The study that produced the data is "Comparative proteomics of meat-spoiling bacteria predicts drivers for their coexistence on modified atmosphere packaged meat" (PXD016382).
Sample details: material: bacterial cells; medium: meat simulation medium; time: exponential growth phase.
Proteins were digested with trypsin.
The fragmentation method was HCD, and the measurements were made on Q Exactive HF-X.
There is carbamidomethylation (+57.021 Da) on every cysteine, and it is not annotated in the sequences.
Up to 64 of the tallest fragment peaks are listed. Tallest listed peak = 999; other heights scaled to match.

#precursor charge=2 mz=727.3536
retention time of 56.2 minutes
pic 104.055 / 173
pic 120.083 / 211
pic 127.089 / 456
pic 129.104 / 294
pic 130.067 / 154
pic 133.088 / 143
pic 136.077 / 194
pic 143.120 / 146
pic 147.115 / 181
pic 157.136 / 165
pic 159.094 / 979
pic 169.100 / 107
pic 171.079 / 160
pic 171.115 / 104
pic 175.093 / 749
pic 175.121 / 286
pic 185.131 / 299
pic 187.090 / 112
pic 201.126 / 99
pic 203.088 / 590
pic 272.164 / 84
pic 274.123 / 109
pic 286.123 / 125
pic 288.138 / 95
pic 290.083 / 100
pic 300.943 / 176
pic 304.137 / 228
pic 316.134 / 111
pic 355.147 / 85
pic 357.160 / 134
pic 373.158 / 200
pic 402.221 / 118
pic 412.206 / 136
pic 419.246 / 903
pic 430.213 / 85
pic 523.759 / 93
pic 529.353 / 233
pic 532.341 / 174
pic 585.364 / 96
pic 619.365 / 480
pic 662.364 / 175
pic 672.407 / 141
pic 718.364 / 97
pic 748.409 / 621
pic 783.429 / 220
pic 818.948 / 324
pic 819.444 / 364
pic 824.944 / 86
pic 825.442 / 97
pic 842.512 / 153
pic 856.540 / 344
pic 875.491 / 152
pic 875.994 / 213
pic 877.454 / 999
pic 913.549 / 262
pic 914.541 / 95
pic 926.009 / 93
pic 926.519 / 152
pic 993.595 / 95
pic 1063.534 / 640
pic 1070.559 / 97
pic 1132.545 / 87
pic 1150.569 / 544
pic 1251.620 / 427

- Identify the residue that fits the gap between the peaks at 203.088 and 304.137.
  The gap equals 101.049 and corresponds to threonine (T), which has a residue mass of 101.048.

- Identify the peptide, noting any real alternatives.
  AMTSWEESLPFR
How sure: 99%

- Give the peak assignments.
  175.12	y1
419.25	y3
619.37	y5
748.41	y6
877.45	y7
1063.53	y8
1150.57	y9
1251.62	y10
203.09	b2
304.14	b3
402.22	y3-17
523.76	y8-17^2+
286.12	b3-18
373.16	b4-18
175.09	a2
201.13	int. SL
274.12	int. SW
288.14	int. WE-28
316.13	int. WE
104.06	imm M
120.08	imm F
159.09	imm W

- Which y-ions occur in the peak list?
  y1, y3, y5, y6, y7, y8, y9 and y10.